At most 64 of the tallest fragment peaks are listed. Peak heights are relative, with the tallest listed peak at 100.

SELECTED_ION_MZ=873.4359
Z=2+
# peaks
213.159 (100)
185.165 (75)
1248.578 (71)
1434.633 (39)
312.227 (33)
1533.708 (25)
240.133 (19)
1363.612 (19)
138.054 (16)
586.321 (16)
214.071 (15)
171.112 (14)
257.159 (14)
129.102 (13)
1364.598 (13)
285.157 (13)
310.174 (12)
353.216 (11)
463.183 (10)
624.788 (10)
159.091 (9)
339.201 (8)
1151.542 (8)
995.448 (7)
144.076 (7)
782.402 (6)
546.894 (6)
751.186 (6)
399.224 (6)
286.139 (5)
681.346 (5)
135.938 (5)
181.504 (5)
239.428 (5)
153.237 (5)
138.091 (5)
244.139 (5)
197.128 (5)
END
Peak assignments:
  310.174 y2 +YK
  586.321 y4 +YL
  1248.578 y10
  624.788 y10++
  1363.612 y11 +S[Formyl]
  1434.633 y12 +A
  1533.708 y13 +V
  213.159 b2 +VL
  312.227 b3 +V
  129.102 y1-H2O
  185.165 a2
  171.112 internal-VA
  286.139 internal-VAS[Formyl]
  399.224 internal-LVAS[Formyl]
  463.183 internal-S[Formyl]PSY
ID: VLVAS[Formyl]PSYDEAYLYK [fairly confident, 90%]
Mods: formylation on S5 | Explained intensity: 69% | From protein: Tetratricopeptide repeat-containing protein (SAMN05444388_1117, A0A1M5T6F1) | Organism: Flavobacterium johnsoniae

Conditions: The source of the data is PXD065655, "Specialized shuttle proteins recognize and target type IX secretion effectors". Sample species: Flavobacterium johnsoniae. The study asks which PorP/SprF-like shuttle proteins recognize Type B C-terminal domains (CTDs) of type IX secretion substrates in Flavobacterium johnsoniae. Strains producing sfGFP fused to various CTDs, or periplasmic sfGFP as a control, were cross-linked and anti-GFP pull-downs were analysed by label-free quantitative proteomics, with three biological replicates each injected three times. Experimental condition: strain: CJ1827 (streptomycin-resistant derivative of ATCC 17061); material: cell lysate; medium: Casitone Yeast Extract (CYE); extract: anti-GFP co-immunoprecipitation after DSSO cross-linking. Protein cleavage by trypsin. The measurements were made on Q Exactive Plus. Where isotope peaks gave a fragment's charge, it was converted to its singly charged m/z.